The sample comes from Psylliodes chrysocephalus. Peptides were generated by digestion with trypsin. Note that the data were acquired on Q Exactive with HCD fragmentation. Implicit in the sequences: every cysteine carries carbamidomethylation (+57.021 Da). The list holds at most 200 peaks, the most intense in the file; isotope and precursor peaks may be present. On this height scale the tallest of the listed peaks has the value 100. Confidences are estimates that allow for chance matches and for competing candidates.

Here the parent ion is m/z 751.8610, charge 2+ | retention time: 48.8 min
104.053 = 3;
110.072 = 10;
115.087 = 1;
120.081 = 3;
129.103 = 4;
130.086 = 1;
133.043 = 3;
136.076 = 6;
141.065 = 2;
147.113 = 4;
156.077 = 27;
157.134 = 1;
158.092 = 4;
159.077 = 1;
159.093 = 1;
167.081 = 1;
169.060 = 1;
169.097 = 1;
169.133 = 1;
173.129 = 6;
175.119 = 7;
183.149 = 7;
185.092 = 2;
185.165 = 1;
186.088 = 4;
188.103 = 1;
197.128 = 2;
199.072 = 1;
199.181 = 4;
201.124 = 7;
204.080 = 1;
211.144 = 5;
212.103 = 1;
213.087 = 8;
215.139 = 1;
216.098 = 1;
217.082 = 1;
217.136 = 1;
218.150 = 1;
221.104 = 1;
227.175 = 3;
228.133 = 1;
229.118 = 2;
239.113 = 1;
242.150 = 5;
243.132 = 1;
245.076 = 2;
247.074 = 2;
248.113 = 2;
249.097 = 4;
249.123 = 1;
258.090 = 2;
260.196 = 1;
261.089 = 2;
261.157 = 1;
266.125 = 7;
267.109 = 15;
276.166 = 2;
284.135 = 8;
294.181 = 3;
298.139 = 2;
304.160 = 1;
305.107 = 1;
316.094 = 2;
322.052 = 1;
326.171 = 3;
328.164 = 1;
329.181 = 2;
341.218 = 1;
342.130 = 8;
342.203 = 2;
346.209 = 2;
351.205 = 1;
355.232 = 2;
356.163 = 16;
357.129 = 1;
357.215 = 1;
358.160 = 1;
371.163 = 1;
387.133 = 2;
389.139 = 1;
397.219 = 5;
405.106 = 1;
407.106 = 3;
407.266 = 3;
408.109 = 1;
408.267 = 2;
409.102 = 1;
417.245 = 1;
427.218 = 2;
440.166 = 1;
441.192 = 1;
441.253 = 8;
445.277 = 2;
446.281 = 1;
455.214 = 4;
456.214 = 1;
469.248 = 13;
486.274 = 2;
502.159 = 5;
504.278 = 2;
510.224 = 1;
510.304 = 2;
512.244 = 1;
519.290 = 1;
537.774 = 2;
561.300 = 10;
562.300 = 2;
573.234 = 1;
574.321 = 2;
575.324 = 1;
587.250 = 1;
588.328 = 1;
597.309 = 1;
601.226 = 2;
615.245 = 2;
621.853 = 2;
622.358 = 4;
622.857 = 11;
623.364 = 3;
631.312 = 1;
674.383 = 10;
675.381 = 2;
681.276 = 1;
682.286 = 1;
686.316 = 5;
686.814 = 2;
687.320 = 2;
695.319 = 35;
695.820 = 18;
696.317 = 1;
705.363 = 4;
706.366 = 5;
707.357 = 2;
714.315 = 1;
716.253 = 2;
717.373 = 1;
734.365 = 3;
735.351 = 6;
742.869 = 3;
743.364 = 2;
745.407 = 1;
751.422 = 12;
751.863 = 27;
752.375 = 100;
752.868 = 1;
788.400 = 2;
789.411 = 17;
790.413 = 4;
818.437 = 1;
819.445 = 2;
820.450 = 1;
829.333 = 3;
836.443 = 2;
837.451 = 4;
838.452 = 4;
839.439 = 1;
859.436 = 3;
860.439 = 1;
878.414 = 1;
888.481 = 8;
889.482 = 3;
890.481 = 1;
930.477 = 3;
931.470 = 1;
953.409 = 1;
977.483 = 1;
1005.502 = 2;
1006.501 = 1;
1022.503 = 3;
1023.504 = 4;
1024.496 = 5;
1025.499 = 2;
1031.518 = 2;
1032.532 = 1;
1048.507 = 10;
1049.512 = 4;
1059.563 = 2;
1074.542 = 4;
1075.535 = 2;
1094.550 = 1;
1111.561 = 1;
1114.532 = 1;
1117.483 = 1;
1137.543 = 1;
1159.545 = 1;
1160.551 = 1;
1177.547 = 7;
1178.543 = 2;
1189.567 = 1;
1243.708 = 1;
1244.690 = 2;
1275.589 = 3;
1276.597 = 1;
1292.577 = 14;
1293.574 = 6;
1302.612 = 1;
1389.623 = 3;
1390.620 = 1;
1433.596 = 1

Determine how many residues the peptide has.
Number of residues: 13.

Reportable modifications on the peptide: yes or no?
Modifications to report: none.

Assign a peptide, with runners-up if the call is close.
#1 LPDECVDLGSLER (99%)

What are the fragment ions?
imm. C(cam) at 133.043 | y(1)-NH3+ at 158.092 | y(1)+ at 175.119 | a(2)+ at 183.149 | b(2)+ at 211.144 | y(2)+ at 304.160 | b(3)+ at 326.171 | y(6)-NH3++ at 329.181 | internal-PDE at 342.130 | internal-DEC at 405.106 | y(3)+ at 417.245 | a(4)+ at 427.218 | b(4)+ at 455.214 | b(4)+ M+1 at 456.214 | internal-PDEC at 502.159 | y(4)+ at 504.278 | y(5)+ at 561.300 | y(5)+ M+1 at 562.300 | a(5)+ at 587.250 | internal-PDECV at 601.226 | b(5)+ at 615.245 | y(6)+ at 674.383 | y(6)+ M+1 at 675.381 | y(12)-H2O++ at 686.316 | y(12)-H2O++ M+1 at 686.814 | y(12)-H2O++ M+2 at 687.320 | y(12)++ at 695.319 | y(12)++ M+1 at 695.820 | y(12)++ M+2 at 696.317 | b(6)+ at 714.315 | internal-PDECVD at 716.253 | precursor++ at 751.863 | y(7)+ at 789.411 | y(7)+ M+1 at 790.413 | b(7)+ at 829.333 | y(8)+ at 888.481 | y(8)+ M+1 at 889.482 | y(8)+ M+2 at 890.481 | y(9)+ at 1048.507 | y(9)+ M+1 at 1049.512 | y(10)-H2O+ at 1159.545 | y(10)-H2O+ M+1 at 1160.551 | y(10)+ at 1177.547 | y(10)+ M+1 at 1178.543 | y(11)+ at 1292.577 | y(11)+ M+1 at 1293.574 | y(12)+ at 1389.623 | y(12)+ M+1 at 1390.620

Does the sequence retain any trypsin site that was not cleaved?
No, none.

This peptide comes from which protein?
Disease resistance R13L4/SHOC-2-like LRR domain-containing protein (PSYICH_LOCUS9875, A0A9P0GH71), residues 114 to 126.

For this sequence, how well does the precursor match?
Error in ppm: -0.5 (calculated m/z 751.8614).